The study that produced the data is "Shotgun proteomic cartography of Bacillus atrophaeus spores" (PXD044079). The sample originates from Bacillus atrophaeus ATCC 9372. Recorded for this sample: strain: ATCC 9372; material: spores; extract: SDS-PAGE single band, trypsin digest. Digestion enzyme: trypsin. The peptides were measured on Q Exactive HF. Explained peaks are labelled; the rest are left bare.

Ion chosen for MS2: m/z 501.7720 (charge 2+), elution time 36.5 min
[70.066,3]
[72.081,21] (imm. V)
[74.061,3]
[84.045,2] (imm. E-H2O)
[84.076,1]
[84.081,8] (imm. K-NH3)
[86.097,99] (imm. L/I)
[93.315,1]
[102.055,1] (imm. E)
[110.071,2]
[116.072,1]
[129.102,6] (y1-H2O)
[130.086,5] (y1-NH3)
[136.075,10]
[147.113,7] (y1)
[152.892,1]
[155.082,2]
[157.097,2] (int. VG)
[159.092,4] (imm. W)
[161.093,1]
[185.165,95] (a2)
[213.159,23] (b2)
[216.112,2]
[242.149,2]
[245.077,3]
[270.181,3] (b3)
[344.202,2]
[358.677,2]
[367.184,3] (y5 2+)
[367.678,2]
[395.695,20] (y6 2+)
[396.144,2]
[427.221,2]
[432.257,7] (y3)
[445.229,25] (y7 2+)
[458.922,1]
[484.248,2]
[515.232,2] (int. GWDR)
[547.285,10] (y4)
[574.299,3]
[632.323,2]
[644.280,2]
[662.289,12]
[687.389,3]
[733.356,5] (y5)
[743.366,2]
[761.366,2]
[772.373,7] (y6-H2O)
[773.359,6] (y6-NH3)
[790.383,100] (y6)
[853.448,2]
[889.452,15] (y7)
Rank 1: IVGWDREK [very high]
Chemical formula: C45H71N13O13 | Theoretical neutral mass: 1001.5294 Da | Mass error: +0.0 ppm | Matched intensity: 87% | Backbone bonds with an ion: 6 of 7 | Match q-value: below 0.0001 | Source protein: acetyl-CoA C-acetyltransferase (BATR1942_10390, A0ABM5LYN8) | Protein positions: 330-337 | Organism: Bacillus atrophaeus | Measured neutral mass: 1001.529 Da | Residues the ladder does not order: R6-E7